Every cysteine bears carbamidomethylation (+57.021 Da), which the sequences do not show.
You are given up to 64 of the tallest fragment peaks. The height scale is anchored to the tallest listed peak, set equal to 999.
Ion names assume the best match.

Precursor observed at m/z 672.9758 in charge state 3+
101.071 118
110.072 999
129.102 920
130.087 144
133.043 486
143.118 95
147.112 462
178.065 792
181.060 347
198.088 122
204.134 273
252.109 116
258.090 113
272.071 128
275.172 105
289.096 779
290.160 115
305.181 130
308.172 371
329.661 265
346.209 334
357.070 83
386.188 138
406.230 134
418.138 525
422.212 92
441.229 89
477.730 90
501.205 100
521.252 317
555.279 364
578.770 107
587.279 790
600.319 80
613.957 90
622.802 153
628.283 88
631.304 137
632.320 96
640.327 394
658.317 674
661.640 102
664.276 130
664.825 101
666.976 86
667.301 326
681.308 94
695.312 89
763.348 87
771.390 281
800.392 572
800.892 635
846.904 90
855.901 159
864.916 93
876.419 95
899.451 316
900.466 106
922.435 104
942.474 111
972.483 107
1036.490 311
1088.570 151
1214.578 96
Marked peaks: 147.112 (y_1) | 204.134 (y_2) | 305.181 (y_3) | 406.230 (y_4) | 521.252 (y_5) | 658.317 (y_6) | 329.661 (y_6^2) | 771.390 (y_7) | 899.451 (y_8) | 800.392 (y_14^2) | 864.916 (y_15^2) | 289.096 (b_2) | 418.138 (b_3) | 129.102 (y_1-H2O) | 130.087 (y_1-NH3) | 441.229 (y_8-H2O^2) | 855.901 (y_15-H2O^2) | 272.071 (b_2-NH3) | 133.043 (a_1) | 666.976 (precursor-H2O^3) | 667.301 (precursor-NH3^3) | 258.090 (int(PC)) | 386.188 (int(PCK)) | 101.071 (imm(Q)) | 110.072 (imm(H)) | 800.892 (y_14^2+i)
Likeliest peptide: CQEPCKDTVQIHDTTGK, near certain, 99%
Modified residues: only the fixed ones
Chemical formula: C81H133N25O31S2
Precursor error: +0.7 ppm
Intensity explained: 57%
Backbone bonds with an ion: 10 of 16
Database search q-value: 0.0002
Neutral mass: 2015.906 Da
Order not fixed by the main ion series: C1-Q2, P4-V9

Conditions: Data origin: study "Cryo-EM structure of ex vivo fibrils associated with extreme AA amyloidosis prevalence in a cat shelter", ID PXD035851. Sample species: Felis catus. Conditions of this sample: strain: domestic short hair; material: kidney; health: AA amyloidosis with renal failure; setting: animal shelter. Peptides were generated by digestion with trypsin. Note that the data were acquired on Q Exactive with HCD fragmentation.